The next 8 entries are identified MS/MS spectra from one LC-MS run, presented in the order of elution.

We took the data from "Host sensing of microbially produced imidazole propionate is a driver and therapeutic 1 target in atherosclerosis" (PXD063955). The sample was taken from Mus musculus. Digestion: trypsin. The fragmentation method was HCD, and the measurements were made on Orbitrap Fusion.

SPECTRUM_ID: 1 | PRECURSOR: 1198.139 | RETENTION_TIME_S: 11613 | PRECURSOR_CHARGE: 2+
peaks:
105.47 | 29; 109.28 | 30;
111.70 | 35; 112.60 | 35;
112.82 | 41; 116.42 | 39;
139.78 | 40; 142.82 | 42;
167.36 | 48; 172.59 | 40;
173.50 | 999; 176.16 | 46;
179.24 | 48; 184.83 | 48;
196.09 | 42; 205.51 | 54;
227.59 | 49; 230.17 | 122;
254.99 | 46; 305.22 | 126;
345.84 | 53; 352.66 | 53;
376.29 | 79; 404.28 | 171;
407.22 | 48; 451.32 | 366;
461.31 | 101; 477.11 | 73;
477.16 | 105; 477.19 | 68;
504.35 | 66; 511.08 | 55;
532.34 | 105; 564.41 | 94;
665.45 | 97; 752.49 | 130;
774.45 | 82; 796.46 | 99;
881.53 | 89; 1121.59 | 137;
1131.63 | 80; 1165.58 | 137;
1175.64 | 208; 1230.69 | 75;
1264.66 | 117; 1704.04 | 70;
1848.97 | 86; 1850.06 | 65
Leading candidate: [TMTpro]-VGAQNFEDVSYESTLK[TMTpro] [99%]
Matched intensity: 39% | Organism: Mus musculus | Order taken from the database: Q4-N5, F6-D8, S10-Y11
Annotation: 451.32 [y1] | 404.28 [b1] | 1165.58 [b8] | 752.49 [y4] | 305.22 [intact tag] | 1264.66 [b9] | 532.34 [b3] | 461.31 [b2] | 665.45 [y3] | 564.41 [y2] | 881.53 [y5] | 774.45 [b5] | 1131.63 [y7] | 376.29 [a1] | 1230.69 [y8] | 504.35 [a3]

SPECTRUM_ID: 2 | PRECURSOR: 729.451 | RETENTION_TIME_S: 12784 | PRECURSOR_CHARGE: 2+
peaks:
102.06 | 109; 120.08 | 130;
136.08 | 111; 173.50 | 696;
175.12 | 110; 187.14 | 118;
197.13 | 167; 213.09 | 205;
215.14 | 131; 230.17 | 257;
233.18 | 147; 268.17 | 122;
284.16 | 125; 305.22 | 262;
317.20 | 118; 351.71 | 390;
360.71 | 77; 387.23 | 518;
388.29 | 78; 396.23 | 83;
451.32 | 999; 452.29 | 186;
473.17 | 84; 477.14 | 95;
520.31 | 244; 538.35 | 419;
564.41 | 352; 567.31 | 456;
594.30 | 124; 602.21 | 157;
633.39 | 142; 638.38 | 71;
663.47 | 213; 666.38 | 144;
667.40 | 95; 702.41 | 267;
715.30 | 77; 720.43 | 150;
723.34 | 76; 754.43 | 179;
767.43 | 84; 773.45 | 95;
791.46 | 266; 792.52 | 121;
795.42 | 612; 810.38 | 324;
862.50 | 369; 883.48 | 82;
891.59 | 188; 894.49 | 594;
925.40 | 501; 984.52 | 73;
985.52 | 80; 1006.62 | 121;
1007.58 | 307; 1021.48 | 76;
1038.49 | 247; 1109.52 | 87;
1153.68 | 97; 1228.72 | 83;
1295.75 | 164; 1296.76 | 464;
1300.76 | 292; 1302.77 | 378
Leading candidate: [TMTpro]-FDVEVLK[TMTpro] [99%]
Matched intensity: 35% | Organism: Mus musculus | Order taken from the database: none
Annotation: 451.32 [y1] | 795.42 [b4] | 894.49 [b5] | 567.31 [b2] | 564.41 [y2] | 1007.58 [b6] | 305.22 [intact tag] | 663.47 [y3] | 891.59 [y5] | 452.29 [b1] | 666.38 [b3] | 120.08 [imm. F] | 792.52 [y4] | 1006.62 [y6] | 102.06 [imm. E] | 767.43 [a4] | 638.38 [a3]

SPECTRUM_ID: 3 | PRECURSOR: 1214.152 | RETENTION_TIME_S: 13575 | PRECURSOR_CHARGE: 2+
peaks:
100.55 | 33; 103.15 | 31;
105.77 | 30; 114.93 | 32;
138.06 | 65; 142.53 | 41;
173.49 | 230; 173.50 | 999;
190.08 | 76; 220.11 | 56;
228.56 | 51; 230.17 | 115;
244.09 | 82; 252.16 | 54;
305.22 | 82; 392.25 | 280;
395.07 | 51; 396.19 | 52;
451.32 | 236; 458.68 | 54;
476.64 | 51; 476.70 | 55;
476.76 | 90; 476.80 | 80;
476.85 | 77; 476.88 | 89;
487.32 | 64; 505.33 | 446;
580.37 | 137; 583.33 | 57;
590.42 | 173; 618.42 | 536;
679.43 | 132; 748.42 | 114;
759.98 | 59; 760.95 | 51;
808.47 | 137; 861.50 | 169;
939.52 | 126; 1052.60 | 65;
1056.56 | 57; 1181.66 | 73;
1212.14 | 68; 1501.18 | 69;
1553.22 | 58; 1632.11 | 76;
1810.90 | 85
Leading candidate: [TMTpro]-SLLPNSSQDELMEVEK[TMTpro] [99%]
Matched intensity: 44% | Organism: Mus musculus | Order taken from the database: P4-D9
Annotation: 618.42 [b3] | 505.33 [b2] | 392.25 [b1] | 451.32 [y1] | 590.42 [a3] | 580.37 [y2] | 808.47 [y4] | 679.43 [y3] | 939.52 [y5] | 305.22 [intact tag] | 244.09 [internal QD] | 1181.66 [y7] | 1052.60 [y6] | 487.32 [b2-H2O]

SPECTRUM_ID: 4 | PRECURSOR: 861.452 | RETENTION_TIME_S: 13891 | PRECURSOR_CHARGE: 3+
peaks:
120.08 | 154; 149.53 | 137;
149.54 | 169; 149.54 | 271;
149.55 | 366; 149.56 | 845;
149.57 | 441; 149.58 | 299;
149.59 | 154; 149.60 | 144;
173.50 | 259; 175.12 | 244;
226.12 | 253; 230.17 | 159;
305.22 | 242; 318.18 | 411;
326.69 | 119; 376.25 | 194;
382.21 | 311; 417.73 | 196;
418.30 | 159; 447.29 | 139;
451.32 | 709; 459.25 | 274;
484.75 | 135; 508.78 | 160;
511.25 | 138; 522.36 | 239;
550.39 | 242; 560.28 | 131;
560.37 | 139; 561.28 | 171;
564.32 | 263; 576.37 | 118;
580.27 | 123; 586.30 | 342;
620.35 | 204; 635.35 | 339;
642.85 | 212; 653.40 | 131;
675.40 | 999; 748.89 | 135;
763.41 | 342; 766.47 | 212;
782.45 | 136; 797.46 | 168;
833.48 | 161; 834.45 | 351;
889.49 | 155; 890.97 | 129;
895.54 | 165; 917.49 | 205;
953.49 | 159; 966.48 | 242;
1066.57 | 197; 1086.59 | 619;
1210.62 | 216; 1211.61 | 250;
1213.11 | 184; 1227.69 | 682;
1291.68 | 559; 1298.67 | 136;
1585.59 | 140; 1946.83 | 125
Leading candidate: [TMTpro]-MQAQATVEGAPQLSM[Oxidation]VGLFQR [90%]
Matched intensity: 25% | Organism: Mus musculus | Order taken from the database: M1-Q2, T6-A10, P11-Q12, S14-V16, G17-Q20
Annotation: 1227.69 [y11-CH4SO] | 1291.68 [b10] | 834.45 [b5] | 763.41 [b4] | 635.35 [b3] | 564.32 [b2] | 175.12 [y1] | 305.22 [intact tag] | 917.49 [b6-H2O] | 620.35 [y5] | 1066.57 [y9] | 953.49 [y8] | 889.49 [y8-CH4SO] | 120.08 [imm. F]

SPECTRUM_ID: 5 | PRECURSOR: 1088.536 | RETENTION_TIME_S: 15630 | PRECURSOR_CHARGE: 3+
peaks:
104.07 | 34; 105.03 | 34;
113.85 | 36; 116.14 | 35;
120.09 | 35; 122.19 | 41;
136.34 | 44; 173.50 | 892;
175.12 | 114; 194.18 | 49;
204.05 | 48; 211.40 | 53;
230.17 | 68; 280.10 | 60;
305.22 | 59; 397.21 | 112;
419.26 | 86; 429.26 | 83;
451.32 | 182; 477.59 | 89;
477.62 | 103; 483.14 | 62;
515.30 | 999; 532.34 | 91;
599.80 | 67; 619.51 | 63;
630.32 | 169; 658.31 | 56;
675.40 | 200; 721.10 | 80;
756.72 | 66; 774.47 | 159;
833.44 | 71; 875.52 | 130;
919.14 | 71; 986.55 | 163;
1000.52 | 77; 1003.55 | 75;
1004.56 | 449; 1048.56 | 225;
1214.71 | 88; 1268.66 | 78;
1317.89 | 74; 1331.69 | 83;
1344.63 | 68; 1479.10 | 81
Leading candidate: [TMTpro]-EAGIVTEPLGEMVDSSGASEEAAVDPGSVR [90%]
Matched intensity: 46% | Organism: Mus musculus | Order taken from the database: E1-I4, P8-L9, G10-E20, E21-V24, P26-V29
Annotation: 515.30 [y5] | 1004.56 [b7] | 675.40 [b4] | 630.32 [y6] | 986.55 [b7-H2O] | 774.47 [b5] | 875.52 [b6] | 175.12 [y1] | 397.21 [internal EPLG] | 1214.71 [b9] | 1000.52 [y10] | 599.80 [y12-H2O^2+] | 305.22 [intact tag]

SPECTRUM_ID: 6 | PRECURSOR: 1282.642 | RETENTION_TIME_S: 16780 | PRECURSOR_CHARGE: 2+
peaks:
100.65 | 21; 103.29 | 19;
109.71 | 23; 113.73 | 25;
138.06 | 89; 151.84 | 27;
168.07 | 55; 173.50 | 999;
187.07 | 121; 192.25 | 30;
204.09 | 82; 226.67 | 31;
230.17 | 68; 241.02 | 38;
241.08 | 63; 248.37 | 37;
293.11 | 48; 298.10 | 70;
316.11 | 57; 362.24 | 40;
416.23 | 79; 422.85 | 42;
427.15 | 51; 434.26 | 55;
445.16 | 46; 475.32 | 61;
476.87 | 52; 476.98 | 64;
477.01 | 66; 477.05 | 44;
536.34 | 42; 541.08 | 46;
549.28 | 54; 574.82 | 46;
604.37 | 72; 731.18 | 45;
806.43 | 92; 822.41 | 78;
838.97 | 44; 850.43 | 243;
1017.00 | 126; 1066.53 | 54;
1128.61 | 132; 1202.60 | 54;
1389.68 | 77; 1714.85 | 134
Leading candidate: [TMTpro]-GLEMDPIDC[Carbamidomethyl]TPPEYILPGSR [90%]
Matched intensity: 22% | Organism: Mus musculus | Order taken from the database: M4-D5, P6-D8, C9-T10, P11-L16, P17-R20
Annotation: 850.43 [b5] | 1714.85 [y15] | 1128.61 [y10] | 416.23 [y4] | 1389.68 [y12] | 604.37 [b3] | 475.32 [b2] | 362.24 [b1]

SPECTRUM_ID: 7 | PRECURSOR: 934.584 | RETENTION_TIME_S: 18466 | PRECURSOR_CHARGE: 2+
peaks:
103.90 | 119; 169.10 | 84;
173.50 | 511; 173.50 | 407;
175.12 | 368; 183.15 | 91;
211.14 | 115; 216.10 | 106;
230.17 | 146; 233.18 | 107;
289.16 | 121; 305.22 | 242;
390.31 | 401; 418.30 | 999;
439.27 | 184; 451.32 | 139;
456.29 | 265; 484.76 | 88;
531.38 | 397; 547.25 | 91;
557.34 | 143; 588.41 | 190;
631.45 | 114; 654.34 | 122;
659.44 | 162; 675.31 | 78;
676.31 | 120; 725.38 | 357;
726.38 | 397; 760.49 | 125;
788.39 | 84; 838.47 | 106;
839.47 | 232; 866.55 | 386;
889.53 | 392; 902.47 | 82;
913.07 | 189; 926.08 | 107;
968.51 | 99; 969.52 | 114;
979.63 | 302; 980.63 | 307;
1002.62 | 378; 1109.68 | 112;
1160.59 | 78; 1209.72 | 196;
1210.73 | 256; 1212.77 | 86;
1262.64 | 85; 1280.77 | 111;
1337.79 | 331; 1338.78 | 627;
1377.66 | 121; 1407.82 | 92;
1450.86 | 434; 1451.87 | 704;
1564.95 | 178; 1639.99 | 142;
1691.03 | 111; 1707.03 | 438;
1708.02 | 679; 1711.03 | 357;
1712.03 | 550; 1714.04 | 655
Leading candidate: [TMTpro]-LLGATELPIVTPALR [99%]
Matched intensity: 46% | Organism: Mus musculus | Order taken from the database: P8-V10, P12-L14
Annotation: 418.30 [b1] | 1451.87 [y14 isotope] | 1450.86 [y14] | 390.31 [a1] | 531.38 [b2] | 889.53 [b6] | 866.55 [y8] | 1002.62 [b7] | 175.12 [y1] | 1337.79 [y13] | 980.63 [y9 isotope] | 979.63 [y9] | 456.29 [y4] | 1210.73 [y11 isotope] | 305.22 [intact tag] | 1209.72 [y11] | 588.41 [b3] | 439.27 [y4-NH3] | 659.44 [b4] | 557.34 [y5] | 760.49 [b5] | 631.45 [a4] | 1280.77 [y12]
Probable second peptide in the scan: [TMTpro]-DFSALESQLQDTQELLQEENR, 3+, precursor 933.13. Ions: 289.16 [y2] | 547.25 [y4] | 654.34 [b3] | 675.31 [y5] | 725.38 [b4] | 838.47 [b5]

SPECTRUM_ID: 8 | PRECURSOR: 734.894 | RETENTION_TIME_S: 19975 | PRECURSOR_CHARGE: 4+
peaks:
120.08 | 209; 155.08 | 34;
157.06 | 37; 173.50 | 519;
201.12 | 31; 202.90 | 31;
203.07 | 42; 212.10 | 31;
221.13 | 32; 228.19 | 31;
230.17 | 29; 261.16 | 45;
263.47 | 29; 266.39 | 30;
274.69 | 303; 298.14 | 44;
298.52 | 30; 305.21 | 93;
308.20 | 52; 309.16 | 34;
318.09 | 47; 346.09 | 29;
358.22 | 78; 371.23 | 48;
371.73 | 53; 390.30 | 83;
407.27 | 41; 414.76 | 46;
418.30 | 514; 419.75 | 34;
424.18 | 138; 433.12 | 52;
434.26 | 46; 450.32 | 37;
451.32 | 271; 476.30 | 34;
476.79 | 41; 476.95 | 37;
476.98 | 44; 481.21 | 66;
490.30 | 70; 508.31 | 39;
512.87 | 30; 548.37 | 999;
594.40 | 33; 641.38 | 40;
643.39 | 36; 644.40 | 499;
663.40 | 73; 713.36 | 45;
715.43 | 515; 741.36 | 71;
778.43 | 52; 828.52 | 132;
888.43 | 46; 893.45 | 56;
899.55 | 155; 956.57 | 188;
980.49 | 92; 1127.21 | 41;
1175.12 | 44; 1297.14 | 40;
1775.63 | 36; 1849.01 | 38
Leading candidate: [TMTpro]-IPEALAGPPNDFGLFLSDDDPK[TMTpro] [99%]
Matched intensity: 70% | Organism: Mus musculus | Order taken from the database: P2-E3, P8-L16
Annotation: 548.37 [y2] | 715.43 [b4] | 418.30 [b1] | 644.40 [b3] | 274.69 [y2^2+] | 451.32 [y1] | 120.08 [imm. F] | 956.57 [b7] | 899.55 [b6] | 424.18 [internal PPND] | 828.52 [b5] | 305.21 [intact tag] | 980.49 [y6] | 390.30 [a1] | 663.40 [y3] | 893.45 [y5] | 433.12 [internal SDDD] | 778.43 [y4] | 318.09 [internal SDD] | 261.16 [internal LF] | 298.14 [internal PEA] | 203.07 [internal SD] | 309.16 [internal PPN] | 155.08 [internal GP] | 212.10 [internal PN] | 201.12 [internal LS] | 346.09 [internal DDD]